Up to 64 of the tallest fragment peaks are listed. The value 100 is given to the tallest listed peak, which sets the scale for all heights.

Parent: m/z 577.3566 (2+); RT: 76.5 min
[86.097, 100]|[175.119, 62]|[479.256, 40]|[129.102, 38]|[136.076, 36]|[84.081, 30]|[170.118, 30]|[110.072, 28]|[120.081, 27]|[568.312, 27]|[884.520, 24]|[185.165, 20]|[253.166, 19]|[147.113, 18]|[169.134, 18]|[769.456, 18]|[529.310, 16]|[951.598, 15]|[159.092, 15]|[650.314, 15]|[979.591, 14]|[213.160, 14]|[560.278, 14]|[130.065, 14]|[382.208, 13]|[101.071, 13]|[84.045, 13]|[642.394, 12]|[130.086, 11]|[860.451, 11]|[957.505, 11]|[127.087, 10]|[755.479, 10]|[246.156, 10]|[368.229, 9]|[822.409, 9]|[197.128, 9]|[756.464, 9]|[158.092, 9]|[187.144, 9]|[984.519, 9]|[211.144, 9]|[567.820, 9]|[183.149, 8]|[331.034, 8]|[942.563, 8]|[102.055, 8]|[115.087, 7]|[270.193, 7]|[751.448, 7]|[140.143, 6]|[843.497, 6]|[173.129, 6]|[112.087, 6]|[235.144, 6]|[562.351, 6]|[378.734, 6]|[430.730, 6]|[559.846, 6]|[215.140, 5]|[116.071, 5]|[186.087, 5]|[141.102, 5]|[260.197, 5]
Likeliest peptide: LRELLGSPLR
Reliability: very high, 99%
Modifications: none
Molecular formula: C51H92N16O14
Theoretical neutral mass: 1152.6979 Da
Backbone bonds with an ion: 6 of 9
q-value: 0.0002
Fragment ions: 84.045 (Imm-E-H2O) | 86.097 (Imm-L/I) | 102.055 (Imm-E) | 112.087 (Imm-R-NH3) | 158.092 (y(1)-NH3) | 175.119 (y(1)) | 253.166 (b(2)-NH3) | 270.193 (b(2)) | 368.229 (y(3)-NH3) | 382.208 (b(3)-NH3) | 529.310 (y(5)) | 642.394 (y(6)) | 751.448 (b(7)-H2O) | 755.479 (y(7)) | 769.456 (b(7)) | 884.520 (y(8)) | 951.598 (a(9)) | 979.591 (b(9))

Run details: Peptides were generated by digestion with trypsin. Peptides were fragmented with HCD and the spectra were recorded on Q Exactive HF.